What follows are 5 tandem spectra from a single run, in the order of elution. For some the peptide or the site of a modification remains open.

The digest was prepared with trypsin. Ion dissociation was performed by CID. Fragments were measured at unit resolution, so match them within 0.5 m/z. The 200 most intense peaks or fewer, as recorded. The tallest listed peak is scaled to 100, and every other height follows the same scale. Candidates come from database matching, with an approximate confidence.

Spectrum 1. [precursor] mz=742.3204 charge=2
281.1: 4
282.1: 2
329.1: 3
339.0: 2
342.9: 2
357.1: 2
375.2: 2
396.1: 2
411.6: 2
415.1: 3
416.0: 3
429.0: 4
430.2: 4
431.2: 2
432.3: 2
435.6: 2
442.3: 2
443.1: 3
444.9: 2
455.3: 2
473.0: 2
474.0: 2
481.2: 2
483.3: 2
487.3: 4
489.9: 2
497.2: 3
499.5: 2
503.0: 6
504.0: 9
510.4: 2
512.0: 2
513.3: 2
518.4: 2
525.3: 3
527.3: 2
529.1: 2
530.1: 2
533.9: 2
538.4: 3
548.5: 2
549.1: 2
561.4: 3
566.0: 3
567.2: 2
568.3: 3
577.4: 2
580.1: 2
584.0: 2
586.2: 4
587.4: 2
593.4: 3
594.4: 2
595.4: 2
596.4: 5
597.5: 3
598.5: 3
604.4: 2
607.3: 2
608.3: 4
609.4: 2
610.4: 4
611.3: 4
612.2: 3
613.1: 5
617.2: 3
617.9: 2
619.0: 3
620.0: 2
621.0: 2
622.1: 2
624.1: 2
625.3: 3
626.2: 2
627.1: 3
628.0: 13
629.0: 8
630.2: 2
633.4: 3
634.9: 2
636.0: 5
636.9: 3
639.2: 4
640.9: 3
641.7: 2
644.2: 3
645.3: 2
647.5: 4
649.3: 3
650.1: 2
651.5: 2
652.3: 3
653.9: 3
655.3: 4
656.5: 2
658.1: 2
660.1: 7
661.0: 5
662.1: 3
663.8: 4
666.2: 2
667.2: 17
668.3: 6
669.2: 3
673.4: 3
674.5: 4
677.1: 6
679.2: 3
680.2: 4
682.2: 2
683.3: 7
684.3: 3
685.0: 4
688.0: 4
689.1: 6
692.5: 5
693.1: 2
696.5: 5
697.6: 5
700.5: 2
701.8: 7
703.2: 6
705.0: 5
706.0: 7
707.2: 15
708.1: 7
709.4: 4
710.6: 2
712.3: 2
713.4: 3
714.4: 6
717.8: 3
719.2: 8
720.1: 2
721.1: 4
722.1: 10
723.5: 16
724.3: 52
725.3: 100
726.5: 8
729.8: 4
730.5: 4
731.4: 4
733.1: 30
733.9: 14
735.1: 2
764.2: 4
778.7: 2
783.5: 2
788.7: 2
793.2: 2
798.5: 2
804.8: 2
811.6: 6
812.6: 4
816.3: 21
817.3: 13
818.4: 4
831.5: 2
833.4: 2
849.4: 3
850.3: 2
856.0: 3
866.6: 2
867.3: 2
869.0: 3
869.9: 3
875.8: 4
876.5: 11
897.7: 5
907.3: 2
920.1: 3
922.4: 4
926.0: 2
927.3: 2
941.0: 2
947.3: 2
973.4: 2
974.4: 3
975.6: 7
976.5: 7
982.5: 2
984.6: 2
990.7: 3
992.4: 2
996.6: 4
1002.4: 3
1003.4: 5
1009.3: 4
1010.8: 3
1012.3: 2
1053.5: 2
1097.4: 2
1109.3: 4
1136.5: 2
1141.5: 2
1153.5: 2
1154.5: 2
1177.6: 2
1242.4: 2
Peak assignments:
733.1 prec-H2O++
816.3 y7
667.2 b5
817.3 y7 13C
668.3 b5 13C
764.2 b6
1002.4 y8
481.2 b4
Top hit: GMEYWPSAEEQR as its M+1 isotope, low

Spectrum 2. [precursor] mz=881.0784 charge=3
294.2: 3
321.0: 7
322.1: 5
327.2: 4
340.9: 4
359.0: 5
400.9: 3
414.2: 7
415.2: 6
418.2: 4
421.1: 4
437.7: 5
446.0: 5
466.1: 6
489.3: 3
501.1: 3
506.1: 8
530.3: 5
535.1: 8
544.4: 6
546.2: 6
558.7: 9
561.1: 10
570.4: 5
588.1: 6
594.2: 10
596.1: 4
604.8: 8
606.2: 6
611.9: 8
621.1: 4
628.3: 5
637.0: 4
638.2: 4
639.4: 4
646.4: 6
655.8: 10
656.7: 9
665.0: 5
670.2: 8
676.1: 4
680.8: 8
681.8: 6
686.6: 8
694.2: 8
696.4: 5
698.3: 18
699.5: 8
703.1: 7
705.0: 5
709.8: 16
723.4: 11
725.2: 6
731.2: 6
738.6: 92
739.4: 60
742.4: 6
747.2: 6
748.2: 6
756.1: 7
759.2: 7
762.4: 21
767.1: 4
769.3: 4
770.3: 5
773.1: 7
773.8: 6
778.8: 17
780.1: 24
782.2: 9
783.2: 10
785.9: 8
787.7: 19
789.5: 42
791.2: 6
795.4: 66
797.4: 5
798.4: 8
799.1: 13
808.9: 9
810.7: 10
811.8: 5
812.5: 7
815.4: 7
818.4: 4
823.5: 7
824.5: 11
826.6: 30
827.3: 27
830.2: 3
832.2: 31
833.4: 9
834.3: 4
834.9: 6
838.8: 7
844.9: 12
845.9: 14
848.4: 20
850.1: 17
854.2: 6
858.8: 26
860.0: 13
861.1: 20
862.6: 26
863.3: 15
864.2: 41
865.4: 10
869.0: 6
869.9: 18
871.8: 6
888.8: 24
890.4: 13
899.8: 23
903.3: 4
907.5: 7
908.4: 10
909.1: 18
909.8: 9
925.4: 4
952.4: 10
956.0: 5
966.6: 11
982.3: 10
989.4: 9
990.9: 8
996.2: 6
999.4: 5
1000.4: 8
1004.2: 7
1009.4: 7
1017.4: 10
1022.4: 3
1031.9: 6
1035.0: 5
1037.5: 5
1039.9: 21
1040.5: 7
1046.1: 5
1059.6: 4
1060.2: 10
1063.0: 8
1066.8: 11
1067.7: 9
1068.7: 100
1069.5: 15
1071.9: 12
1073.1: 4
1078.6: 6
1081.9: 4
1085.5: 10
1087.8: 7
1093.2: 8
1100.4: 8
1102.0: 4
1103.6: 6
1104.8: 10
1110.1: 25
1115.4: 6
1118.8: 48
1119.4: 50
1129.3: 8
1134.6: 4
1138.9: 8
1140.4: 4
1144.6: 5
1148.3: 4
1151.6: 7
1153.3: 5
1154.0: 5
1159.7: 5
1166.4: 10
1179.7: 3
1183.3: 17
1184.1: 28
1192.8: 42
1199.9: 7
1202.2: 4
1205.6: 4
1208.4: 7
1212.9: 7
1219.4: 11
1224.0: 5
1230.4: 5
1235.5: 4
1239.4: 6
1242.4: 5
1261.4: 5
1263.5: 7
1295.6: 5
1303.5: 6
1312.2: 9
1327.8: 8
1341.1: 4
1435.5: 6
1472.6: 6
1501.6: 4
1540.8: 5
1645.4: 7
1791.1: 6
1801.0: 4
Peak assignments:
1068.7 y22++
738.6 y15++ or b15++
1119.4 y23++
1192.8 y24++
826.6 y8
858.8 b18++
1039.9 y21++
850.1 b18-H2O++
709.8 b14++
824.5 b8
1219.4 b25++
982.3 b10
908.4 b19++ or y9-NH3
1166.4 y12 or b12
909.8 y19++
989.4 y20++
606.2 y6
769.3 y7
925.4 y9
Top hit: SGIFTGTC(cam)GTALDHGVAAVGYGTEN(deam)GK, high
Elemental formula: C112H173N31O41S
Error: +0.3 ppm
Order not fixed by the main ion series: S1-I3, G9-T10, A11-H14, G15-A18, G22-N25, G26-K27

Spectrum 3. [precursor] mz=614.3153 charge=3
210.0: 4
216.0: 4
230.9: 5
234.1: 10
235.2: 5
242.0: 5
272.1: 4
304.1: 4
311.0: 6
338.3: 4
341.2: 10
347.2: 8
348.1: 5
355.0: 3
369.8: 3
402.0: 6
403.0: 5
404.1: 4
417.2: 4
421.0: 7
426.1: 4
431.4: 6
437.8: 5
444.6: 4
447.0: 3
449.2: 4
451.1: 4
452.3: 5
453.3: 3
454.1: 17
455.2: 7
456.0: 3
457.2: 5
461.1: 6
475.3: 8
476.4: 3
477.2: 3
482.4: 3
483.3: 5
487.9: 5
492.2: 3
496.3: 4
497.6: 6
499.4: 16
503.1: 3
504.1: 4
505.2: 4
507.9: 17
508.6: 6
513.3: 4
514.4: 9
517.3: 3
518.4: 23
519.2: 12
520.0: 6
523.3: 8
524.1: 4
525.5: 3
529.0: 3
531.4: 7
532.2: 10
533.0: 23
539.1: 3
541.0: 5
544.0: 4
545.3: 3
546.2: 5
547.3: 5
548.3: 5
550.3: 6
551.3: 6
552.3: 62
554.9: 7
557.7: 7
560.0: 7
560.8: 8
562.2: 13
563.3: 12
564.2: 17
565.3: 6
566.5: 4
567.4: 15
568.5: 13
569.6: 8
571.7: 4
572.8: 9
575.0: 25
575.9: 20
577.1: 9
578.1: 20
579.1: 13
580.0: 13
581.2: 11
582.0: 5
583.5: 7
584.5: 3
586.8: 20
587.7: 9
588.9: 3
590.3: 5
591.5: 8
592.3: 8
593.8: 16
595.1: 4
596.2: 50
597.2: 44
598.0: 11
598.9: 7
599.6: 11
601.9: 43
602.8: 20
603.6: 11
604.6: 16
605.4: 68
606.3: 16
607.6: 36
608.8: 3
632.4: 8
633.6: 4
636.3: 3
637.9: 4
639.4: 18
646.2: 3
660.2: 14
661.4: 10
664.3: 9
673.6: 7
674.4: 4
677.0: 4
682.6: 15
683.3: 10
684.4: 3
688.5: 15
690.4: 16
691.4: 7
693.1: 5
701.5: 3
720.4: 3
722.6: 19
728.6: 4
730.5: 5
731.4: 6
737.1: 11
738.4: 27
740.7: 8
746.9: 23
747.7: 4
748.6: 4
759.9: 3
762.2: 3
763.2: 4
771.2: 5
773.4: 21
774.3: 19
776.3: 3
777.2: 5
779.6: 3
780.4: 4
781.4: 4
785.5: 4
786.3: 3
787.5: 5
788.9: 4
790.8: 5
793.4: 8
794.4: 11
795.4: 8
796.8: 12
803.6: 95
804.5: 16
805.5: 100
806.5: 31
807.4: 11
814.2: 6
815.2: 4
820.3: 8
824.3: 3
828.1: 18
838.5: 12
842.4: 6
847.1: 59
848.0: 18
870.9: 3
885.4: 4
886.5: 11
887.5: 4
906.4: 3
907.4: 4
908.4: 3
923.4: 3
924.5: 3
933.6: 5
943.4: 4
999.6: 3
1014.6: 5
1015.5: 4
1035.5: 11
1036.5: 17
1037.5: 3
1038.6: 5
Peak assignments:
805.5 y7
803.6 y15++
806.5 y7 13C
746.9 y14++ or b14-H2O++
1036.5 b10
690.4 y6
682.6 y12++ or b13++
794.4 b8
691.4 y6 13C
907.4 b9
1037.5 b10 13C
Top hit: SFN(deam)AGQTSLEDLVFAIK, low / SFNAGQ(deam)TSLEDLVFAIK, very low

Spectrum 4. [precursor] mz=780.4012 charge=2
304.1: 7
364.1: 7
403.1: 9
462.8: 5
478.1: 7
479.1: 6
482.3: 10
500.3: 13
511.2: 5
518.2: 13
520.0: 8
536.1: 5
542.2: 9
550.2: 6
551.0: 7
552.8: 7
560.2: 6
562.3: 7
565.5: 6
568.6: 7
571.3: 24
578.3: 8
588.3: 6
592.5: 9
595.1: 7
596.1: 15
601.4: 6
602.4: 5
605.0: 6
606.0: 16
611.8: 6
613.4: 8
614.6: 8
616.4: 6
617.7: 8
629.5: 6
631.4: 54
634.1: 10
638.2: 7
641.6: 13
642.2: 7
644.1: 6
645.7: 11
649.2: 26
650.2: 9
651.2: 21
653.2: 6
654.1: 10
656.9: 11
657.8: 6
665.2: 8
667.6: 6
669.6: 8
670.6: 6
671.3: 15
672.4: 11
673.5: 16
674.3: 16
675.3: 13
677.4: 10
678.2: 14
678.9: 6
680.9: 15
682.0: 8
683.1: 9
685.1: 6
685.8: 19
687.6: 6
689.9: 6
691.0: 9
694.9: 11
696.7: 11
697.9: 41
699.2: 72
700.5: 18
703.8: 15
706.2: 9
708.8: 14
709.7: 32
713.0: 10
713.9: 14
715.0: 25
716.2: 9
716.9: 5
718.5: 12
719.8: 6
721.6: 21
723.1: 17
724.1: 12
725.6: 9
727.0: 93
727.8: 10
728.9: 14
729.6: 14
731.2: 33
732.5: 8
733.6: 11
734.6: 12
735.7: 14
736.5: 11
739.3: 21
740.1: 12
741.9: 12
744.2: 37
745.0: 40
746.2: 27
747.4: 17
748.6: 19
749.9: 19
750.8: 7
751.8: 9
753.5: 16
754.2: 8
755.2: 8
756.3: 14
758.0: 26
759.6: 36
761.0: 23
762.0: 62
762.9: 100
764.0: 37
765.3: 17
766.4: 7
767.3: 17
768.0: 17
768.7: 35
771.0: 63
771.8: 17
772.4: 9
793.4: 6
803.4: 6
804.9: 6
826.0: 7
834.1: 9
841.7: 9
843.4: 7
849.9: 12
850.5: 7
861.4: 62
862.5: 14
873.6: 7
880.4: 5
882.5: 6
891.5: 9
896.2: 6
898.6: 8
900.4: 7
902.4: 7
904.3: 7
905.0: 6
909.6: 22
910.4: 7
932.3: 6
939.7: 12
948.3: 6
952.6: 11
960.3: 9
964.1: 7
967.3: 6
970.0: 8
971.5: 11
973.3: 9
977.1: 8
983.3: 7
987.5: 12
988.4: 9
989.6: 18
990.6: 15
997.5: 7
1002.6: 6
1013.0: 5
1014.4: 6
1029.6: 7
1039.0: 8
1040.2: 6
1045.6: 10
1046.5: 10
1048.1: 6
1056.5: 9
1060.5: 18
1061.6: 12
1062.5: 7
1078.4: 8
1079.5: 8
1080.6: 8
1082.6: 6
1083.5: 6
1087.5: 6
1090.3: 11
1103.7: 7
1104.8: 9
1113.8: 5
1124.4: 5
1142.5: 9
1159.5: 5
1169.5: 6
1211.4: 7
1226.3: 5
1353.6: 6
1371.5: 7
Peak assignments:
699.2 b8
771.0 prec-H2O++
861.4 y8
571.3 b6
651.2 y6
1060.5 y11
862.5 y8 13C
500.3 b5
1061.6 y11 13C
891.5 b10-H2O
843.4 y8-H2O
932.3 y9
1169.5 b12
1353.6 b14-H2O
1159.5 y12
Top hit: ALSEVAGAPLPYDSVA, low

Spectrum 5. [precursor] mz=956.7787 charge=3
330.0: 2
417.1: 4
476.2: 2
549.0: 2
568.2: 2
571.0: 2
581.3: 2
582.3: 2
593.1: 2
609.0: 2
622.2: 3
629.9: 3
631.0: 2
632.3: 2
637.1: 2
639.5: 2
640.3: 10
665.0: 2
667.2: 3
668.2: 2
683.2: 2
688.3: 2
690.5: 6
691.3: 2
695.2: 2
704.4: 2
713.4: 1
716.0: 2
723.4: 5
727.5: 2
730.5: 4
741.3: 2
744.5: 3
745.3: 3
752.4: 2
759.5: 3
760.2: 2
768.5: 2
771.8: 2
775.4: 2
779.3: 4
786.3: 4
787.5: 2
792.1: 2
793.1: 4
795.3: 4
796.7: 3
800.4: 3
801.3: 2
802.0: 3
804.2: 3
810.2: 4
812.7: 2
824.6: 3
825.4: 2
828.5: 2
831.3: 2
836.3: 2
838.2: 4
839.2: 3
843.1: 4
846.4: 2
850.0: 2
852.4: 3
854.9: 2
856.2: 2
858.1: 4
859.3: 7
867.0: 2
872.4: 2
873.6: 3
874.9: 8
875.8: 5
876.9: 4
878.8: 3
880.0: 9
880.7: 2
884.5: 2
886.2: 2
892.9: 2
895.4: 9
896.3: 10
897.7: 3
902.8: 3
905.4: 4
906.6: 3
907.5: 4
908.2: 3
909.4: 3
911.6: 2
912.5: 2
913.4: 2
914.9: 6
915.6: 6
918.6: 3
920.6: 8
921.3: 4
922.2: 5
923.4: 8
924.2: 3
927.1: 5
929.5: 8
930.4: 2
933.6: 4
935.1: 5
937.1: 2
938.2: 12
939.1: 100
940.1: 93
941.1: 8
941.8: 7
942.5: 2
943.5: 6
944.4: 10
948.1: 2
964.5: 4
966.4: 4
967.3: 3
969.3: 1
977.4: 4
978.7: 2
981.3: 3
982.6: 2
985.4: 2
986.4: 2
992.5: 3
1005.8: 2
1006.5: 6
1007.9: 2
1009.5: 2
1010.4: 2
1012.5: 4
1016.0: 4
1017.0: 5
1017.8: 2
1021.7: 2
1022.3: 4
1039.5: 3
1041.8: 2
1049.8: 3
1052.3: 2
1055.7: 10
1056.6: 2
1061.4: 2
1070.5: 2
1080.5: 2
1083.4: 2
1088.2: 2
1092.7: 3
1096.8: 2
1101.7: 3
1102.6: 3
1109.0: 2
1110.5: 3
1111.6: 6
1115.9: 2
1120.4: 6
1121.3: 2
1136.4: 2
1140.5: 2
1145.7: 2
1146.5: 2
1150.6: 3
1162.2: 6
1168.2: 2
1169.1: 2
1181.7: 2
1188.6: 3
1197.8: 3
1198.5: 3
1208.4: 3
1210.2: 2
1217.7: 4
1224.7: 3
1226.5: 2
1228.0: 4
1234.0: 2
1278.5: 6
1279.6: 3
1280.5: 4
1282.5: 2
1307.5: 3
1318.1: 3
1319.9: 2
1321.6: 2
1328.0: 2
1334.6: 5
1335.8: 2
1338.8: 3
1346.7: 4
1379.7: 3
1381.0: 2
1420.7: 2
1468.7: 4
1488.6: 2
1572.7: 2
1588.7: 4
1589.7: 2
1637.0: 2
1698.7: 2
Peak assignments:
938.2 b8
944.4 b17-NH3++
880.0 y16++
1278.5 y12
1588.7 b14
1379.7 y13
1279.6 y12 13C
1589.7 b14 13C
Top hit: VTM(ox)DDFVNGLHEITPAFGASTDDLER as its M+2 isotope, low